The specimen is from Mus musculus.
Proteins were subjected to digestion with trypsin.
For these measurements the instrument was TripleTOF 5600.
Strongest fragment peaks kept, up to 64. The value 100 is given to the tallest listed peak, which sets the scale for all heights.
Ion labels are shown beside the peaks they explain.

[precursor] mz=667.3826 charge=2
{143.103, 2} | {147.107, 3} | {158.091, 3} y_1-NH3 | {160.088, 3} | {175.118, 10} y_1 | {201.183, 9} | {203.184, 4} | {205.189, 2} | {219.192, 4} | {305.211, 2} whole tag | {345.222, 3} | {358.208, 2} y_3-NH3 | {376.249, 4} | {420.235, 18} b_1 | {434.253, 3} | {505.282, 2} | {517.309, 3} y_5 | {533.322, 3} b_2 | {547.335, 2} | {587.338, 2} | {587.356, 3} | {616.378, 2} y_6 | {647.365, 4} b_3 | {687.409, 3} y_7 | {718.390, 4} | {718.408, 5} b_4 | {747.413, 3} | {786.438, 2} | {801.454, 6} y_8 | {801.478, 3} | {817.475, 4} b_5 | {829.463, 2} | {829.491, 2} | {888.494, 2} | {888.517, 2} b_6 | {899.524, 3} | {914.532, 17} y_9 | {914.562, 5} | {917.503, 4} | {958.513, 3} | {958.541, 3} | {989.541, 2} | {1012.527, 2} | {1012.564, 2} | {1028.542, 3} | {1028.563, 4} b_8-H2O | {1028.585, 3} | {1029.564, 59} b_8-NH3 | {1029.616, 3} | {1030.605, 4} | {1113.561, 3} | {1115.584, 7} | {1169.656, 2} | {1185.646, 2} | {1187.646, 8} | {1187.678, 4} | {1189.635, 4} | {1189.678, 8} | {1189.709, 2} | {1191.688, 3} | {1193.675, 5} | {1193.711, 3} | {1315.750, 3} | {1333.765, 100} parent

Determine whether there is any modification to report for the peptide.
Yes - an iTRAQ 8-plex tag on the N-terminus.

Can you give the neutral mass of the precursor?
The neutral mass is 1332.751 Da, from (m/z − 1.00728) × 2.

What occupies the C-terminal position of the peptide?
It is arginine (R).

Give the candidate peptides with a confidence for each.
{"[iTRAQ8plex]-DINAVAASLR": "90%"}
Another precursor seems to contribute: [iTRAQ8plex]-AELELELGR (2+), giving y_3 345.22, b_4 747.41, y_8 958.51, b_6 989.54